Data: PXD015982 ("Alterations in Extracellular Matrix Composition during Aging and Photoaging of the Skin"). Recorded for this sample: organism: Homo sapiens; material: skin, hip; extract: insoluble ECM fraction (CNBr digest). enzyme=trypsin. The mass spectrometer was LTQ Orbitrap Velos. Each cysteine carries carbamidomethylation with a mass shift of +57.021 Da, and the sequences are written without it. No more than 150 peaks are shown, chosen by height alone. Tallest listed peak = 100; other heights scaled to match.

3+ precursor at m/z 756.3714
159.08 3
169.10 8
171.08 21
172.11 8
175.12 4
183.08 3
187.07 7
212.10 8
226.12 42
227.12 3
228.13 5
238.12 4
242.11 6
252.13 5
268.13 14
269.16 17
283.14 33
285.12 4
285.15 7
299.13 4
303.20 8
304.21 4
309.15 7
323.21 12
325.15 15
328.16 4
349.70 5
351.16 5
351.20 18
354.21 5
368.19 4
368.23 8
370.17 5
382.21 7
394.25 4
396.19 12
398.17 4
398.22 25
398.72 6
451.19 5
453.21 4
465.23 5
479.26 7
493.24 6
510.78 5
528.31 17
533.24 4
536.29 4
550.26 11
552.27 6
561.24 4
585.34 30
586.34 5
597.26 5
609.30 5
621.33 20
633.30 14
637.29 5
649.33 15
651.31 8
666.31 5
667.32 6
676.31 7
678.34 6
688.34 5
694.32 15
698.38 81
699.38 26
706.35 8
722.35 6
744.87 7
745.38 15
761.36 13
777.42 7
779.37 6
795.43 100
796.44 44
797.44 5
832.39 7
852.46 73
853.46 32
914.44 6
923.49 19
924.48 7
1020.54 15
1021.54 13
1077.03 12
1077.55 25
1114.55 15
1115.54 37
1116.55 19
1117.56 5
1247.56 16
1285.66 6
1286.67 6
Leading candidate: GEGGPPGVAGPP(ox)GGSGPAGPP(ox)GPQGVK - more likely than not or GEGGPPGVAGP(ox)PGGSGPAGPP(ox)GPQGVK - less likely
Fragment matches for the leading candidate: 159.08 a(2); 169.10 internal PA; 171.08 internal P(ox)G; 187.07 b(2); 212.10 internal GGP; 226.12 internal PQ; 227.12 internal PQ isotope; 228.13 internal GVA; 242.11 internal SGP; 252.13 internal GPP; 268.13 internal GPP(ox); 283.14 internal GPQ; 285.15 internal QGV; 299.13 internal GSGP; 303.20 y(3); 304.21 y(3) isotope; 309.15 internal GGPP; 325.15 internal GPP(ox)G; 349.70 y(7)++; 351.20 internal PPGV; 370.17 a(5); 382.21 internal PQGV; 396.19 internal P(ox)GPQ; 398.17 b(5); 398.22 y(8)++; 398.72 y(8)++ isotope; 453.21 internal P(ox)GPQG; 479.26 internal PPGVAG; 493.24 internal PP(ox)GPQ; 510.78 y(11)++; 528.31 y(5); 550.26 internal PP(ox)GPQG; 552.27 internal P(ox)GPQGV; 585.34 y(6); 586.34 y(6) isotope; 633.30 b(8)-H2O; 651.31 b(8); 698.38 y(7); 699.38 y(7) isotope; 722.35 b(9); 744.87 y(17)++; 761.36 b(10)-H2O; 779.37 b(10); 795.43 y(8); 796.44 y(8) isotope; 797.44 y(8) 2nd isotope; 852.46 y(9); 853.46 y(9) isotope; 923.49 y(10); 1020.54 y(11); 1021.54 y(11) isotope; 1077.55 y(12); 1247.56 b(16)